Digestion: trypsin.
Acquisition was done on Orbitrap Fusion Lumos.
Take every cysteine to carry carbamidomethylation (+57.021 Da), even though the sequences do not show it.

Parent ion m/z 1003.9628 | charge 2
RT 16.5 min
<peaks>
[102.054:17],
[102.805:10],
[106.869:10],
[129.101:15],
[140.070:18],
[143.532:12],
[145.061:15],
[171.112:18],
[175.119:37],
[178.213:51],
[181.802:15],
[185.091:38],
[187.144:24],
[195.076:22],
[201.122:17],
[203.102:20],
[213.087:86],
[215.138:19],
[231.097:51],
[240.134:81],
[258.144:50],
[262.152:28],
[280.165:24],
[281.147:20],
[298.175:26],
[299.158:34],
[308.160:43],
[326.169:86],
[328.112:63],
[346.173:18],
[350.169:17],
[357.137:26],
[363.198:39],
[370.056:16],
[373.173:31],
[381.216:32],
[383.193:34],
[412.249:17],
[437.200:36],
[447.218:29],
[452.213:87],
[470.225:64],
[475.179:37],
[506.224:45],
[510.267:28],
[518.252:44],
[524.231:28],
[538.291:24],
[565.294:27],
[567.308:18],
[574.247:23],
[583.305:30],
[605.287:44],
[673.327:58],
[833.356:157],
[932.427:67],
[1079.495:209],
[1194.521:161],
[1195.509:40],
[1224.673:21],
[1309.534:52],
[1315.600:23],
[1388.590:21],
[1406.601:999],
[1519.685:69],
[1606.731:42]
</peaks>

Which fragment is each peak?
175.12 y1+ +R
262.15 y2+ +S
363.20 y3+ +T
510.27 y4+ +F
673.33 y5+ +Y
833.36 y6+ +C
932.43 y7+ +V
1079.50 y8+ +F
1194.52 y9+ +D
1406.60 y11+ +PD
1519.69 y12+ +L
1606.73 y13+ +S
231.10 b2+ +ET
346.17 y3-NH3+
1388.59 y11-H2O+
213.09 b2-H2O+
326.17 b3-H2O+
383.19 b4-H2O+
470.23 b5-H2O+
583.31 b6-H2O+
102.05 a1+
203.10 a2+
145.06 int GS
171.11 int LG
187.14 int TL-CO
201.12 int SL
215.14 int TL
240.13 int LGS-H2O
258.14 int LGS
280.17 int SLP-H2O
298.18 int SLP
328.11 int PDD
475.18 int PDDF
574.25 int PDDFV

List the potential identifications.
ETLGSLPDDFVCYFTSR (prob. 99%)

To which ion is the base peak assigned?
Ion y11+ is the peak at m/z 1406.601: the last 11 residues (PDDFVCYFTSR), charge 1+.